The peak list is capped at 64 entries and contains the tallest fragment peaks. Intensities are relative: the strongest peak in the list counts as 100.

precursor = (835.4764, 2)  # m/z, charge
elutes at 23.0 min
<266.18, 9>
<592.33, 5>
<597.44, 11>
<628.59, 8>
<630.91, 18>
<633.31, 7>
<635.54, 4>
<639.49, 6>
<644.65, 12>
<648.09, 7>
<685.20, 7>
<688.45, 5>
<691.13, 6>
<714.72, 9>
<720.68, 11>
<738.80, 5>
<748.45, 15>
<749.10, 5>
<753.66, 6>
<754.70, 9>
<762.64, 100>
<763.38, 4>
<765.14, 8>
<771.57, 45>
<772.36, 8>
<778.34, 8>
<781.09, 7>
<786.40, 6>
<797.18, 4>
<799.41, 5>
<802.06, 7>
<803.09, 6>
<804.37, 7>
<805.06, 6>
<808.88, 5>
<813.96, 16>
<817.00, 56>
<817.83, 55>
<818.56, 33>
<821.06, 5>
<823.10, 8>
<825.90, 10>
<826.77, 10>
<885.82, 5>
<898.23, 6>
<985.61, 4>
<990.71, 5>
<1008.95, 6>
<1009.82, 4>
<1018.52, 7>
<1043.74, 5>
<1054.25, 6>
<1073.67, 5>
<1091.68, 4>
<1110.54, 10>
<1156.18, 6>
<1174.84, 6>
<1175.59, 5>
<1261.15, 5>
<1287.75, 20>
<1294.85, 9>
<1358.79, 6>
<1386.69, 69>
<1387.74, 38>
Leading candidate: YLVTGQRPSATLVHK
Match confidence: 99%
Modifications: none
Formula: C75H124N22O21
Monoisotopic mass: 1668.9311 Da
Mass error: +4.3 ppm
Backbone bonds with an ion: 7 of 14
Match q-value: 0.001
Organism: Trypanosoma brucei
Order not shown by the fragments: Y1-V3, T4-R7, P8-A10
Peak annotations:
| m/z | ion |
|---|---|
| 266.18 | y2-H2O |
| 597.44 | y5 |
| 648.09 | y12²⁺ |
| 762.64 | b14²⁺ |
| 818.56 | b7 |
| 826.77 | p-H2O²⁺ |
| 985.61 | b9-NH3 |
| 990.71 | y9-H2O |
| 1073.67 | b10 |
| 1174.84 | b11 |
| 1175.59 | y11-H2O |
| 1287.75 | b12 |
| 1294.85 | y12 |
| 1358.79 | a13 |
| 1386.69 | b13 |
| 1387.74 | b13+i |

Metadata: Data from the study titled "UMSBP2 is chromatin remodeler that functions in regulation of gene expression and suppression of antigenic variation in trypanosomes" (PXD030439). The origin of the sample is Trypanosoma brucei. The sample: material: cell lysate; treatment: affinity pull-down with TbUMSBP2 bait; extract: high-salt eluate, SDS-PAGE gel band, tryptic digest. Proteins were cut into peptides with trypsin. Measured on LTQ Orbitrap (CID). Low-resolution MS/MS; allow 0.5 m/z on fragment masses.